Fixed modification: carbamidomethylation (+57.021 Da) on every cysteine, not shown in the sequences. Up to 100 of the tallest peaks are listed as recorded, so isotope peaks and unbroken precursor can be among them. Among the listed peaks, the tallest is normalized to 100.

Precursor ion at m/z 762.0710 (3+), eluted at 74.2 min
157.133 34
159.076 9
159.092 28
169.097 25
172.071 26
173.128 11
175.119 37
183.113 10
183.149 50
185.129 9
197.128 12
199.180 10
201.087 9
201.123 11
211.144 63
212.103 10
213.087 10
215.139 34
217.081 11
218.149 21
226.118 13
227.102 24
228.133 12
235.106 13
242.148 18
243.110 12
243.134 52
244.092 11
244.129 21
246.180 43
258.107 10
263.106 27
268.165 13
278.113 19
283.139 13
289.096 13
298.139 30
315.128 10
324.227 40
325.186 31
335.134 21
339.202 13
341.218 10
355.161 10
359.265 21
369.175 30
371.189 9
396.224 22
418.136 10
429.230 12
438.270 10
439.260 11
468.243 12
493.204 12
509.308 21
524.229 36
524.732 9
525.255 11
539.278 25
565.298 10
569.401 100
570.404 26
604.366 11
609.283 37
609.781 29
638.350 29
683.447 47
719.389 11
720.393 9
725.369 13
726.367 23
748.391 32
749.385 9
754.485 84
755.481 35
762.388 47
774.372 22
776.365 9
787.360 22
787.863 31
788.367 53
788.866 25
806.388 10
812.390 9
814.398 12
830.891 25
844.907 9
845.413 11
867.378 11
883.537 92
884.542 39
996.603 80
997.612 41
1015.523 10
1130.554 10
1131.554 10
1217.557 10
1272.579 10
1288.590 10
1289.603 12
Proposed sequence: LGPAEAWSAYNGALEANPLIVK, probability 0.99
Modified residues: none
Monoisotopic mass: 2283.1899 Da
Precursor error: +0.5 ppm
Matched intensity: 45%
Source protein: Uncharacterized protein (PHATRDRAFT_31436, B7FRB9)
Protein positions: 43-64
Protein's organism: Phaeodactylum tricornutum
Neutral mass: 2283.191 Da
Termini: one end was not made by the enzyme
Residues the ladder does not order: L1-P3, A9-G12, P18-L19, V21-K22
Ions assigned: 569.401 (y5), 883.537 (y8), 754.485 (y7), 996.603 (y9), 683.447 (y6), 246.180 (y2), 997.612 (y9 iso1), 324.227 (PLI internal), 884.542 (y8 iso1), 755.481 (y7 iso1), 325.186 (NPL internal), 298.139 (PAE internal), 369.175 (PAEA internal), 159.092 (W immonium), 570.404 (y5 iso1), 539.278 (b6), 396.224 (ANPL internal), 359.265 (y3), 335.134 (YNG internal), 242.148 (GAL internal), 283.139 (ANP internal), 226.118 (GPA internal), 268.165 (b3), 339.202 (b4), 725.369 (b7), 243.110 (NGA internal), 1289.603 (b13 iso1), 468.243 (b5), 438.270 (NPLI internal), 1288.590 (b13), 315.128 (EAN internal), 355.161 (GPAE internal), 1217.557 (b12), 371.189 (GALE internal), 812.390 (b8)

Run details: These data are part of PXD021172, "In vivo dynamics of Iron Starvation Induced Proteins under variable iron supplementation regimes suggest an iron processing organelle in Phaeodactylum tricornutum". In terms of species, the sample is from Phaeodactylum tricornutum. Sample conditions: material: cells. Proteins were cut into peptides with trypsin. Run on Q Exactive Plus.